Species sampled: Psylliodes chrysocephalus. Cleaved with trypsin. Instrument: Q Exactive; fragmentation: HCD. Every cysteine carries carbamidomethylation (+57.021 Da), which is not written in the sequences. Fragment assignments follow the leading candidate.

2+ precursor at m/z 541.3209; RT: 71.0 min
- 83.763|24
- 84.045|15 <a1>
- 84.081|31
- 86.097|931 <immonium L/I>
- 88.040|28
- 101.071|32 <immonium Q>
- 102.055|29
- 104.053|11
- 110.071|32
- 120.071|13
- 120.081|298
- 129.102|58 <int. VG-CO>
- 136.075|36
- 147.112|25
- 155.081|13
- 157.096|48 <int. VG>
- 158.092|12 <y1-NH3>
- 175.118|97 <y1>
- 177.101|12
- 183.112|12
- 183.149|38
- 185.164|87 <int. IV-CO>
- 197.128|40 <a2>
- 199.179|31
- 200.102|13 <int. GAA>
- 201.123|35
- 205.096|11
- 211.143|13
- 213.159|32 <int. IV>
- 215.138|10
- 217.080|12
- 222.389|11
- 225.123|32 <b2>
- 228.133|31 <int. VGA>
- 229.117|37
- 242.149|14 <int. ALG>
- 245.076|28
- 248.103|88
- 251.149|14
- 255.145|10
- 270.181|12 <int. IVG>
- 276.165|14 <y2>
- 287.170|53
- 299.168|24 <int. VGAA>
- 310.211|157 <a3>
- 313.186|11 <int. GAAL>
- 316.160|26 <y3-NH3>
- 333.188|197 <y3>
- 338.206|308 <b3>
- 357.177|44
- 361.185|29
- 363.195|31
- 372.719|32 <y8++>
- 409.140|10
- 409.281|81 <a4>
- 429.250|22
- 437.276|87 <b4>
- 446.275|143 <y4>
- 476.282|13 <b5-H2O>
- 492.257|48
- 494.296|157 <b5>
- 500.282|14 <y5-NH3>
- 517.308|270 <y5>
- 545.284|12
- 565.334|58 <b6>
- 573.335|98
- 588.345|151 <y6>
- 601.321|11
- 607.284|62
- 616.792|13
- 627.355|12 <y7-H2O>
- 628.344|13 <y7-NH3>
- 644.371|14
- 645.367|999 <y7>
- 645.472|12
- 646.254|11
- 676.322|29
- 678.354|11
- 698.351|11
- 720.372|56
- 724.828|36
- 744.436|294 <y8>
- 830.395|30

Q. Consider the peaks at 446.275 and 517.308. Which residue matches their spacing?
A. Spacing 71.033 -> alanine (A), residue mass 71.037.

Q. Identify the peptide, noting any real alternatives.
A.
1) [Gln->pyro-Glu]-QLIVGAALGTR, almost certain, 99%

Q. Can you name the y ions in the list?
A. y1, y2, y3, y4, y5, y6, y7 and y8.